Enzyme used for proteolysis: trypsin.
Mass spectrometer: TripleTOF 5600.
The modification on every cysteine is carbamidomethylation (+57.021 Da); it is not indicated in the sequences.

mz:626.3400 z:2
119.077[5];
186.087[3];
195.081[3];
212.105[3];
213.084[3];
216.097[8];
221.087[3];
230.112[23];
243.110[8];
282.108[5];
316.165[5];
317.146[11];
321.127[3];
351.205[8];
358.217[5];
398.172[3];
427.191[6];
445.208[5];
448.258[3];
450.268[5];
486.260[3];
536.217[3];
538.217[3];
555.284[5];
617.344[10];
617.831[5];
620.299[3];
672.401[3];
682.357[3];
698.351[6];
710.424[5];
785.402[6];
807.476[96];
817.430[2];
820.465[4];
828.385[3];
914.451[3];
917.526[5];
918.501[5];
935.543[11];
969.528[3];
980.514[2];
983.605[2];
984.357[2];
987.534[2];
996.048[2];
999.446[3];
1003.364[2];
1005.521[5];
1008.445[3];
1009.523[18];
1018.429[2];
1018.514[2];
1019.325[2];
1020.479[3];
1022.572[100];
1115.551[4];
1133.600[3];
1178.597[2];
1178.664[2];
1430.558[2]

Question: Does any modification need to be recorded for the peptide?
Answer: No, there is none to report.

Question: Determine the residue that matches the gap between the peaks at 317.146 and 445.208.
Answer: The gap comes to 128.062. The residue that fits is glutamine (Q), residue mass 128.059.

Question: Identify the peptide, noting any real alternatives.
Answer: TQSQPFLVGFK, probability 99%

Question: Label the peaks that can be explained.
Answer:
351.205 y3 +GFK
450.268 y4 +V
710.424 y6 +FL
807.476 y7 +P
935.543 y8 +Q
1022.572 y9 +S
230.112 b2 +TQ
317.146 b3 +S
445.208 b4 +Q
918.501 y8-NH3
1005.521 y9-NH3
1133.600 y10-NH3
212.105 b2-H2O
213.084 b2-NH3
427.191 b4-H2O
617.344 precursor-H2O(2+)
617.831 precursor-NH3(2+)
216.097 int. QS